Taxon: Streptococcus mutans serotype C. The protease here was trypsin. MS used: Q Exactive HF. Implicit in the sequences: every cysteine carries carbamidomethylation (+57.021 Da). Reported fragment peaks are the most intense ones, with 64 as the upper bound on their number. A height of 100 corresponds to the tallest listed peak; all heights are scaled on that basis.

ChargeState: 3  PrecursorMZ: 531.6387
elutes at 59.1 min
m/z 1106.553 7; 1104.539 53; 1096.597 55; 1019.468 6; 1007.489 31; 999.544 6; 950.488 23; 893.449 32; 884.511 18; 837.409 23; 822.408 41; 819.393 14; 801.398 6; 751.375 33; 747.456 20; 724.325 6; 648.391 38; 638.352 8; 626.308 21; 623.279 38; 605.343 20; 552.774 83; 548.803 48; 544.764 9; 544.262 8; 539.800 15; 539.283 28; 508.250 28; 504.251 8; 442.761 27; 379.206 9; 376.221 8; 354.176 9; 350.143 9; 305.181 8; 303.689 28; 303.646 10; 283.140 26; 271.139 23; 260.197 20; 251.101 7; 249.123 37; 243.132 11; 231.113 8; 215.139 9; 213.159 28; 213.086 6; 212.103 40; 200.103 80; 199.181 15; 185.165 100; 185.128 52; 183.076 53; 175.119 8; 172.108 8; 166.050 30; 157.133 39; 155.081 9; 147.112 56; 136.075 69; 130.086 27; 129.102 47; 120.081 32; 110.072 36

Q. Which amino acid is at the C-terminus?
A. K = lysine.

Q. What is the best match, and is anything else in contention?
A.
1. AQAILPDHVSTSLIK (prob. 0.99)

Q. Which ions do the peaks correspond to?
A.
Imm-H	110.072
y1-H2O	129.102
y1-NH3	130.086
y1	147.112
a2	172.108
b2-NH3	183.076
b2	200.103
y2	260.197
b3	271.139
int(PDH)	350.143
y8++	442.761
y10-H2O++	539.800
y10++	548.803
y11++	605.343
y6	648.391
y7	747.456
y8	884.511
y9	999.544
y10	1096.597
Probably mixed in: VIEFPNAAKDEFGR, charge 3, m/z 531.61; its peaks: y1 175.119, b2 213.159, y3 379.206, y4 508.250, y5 623.279, y6 751.375, y7 822.408, y8 893.449, y9 1007.489, y10 1104.539